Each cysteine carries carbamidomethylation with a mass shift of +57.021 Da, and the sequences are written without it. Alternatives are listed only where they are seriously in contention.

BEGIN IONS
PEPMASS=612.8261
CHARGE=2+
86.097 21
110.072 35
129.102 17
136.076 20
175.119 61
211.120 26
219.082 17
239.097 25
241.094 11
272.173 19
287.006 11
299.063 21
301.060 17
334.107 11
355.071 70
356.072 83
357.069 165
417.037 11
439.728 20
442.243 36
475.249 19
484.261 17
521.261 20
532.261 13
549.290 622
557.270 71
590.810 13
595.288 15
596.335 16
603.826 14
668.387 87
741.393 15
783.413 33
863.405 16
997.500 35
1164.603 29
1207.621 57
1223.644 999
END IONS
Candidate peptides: {"ARVDDALHATR": 0.99}
Modified residues: none; Formula: C50H85N19O17; Error: +0.5 ppm; Backbone bonds with an ion: 7 of 10; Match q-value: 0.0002; Neutral mass: 1223.638 Da; Order not shown by the fragments: A1-R2, V3-D4, A6-L7
Fragment assignments: immonium L/I at 86.097, immonium H at 110.072, y1 at 175.119, b2-NH3 at 211.120, b8++ at 439.728, b4 at 442.243, b9++ at 475.249, y4 at 484.261, b5 at 557.270, precursor-H2O++ at 603.826, y6 at 668.387, b7 at 741.393, y7 at 783.413, y9 at 997.500

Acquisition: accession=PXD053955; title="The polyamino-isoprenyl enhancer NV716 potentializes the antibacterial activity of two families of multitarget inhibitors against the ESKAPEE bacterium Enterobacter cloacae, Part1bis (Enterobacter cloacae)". Organism(s): Enterobacter cloacae. Sample conditions: strain: ATCC 23355; material: cell lysate; extract: streptavidin enrichment of click-labelled proteins. Enzymatic digestion was performed using trypsin. The peptides were measured on Q Exactive Plus. Processing: isotope clusters collapsed and converted to charge 1; other peaks left as measured.